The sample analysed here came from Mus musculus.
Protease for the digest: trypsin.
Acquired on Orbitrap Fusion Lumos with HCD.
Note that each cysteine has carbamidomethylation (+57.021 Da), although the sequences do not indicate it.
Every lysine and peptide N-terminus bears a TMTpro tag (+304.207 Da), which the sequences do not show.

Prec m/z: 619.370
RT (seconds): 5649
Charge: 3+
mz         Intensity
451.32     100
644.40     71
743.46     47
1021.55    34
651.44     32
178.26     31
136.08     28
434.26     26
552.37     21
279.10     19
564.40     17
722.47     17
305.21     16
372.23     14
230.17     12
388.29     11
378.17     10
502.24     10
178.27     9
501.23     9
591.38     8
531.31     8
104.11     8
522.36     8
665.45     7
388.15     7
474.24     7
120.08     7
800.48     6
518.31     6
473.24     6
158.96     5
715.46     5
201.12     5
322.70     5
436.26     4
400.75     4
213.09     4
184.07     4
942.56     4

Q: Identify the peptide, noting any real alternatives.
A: EPLVYDLASLK, 90%

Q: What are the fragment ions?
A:
451.32  y1
644.40  b3
743.46  b4
1021.55  b6
651.44  y3
136.08  imm. Y
434.26  b1
279.10  int YD
564.40  y2
722.47  y4
305.21  tag ion
378.17  int VYD
531.31  b2
715.46  a4
201.12  int SL

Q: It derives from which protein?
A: E3 ubiquitin-protein ligase RNF25 (Rnf25, Q9QZR0), residues 200 to 210.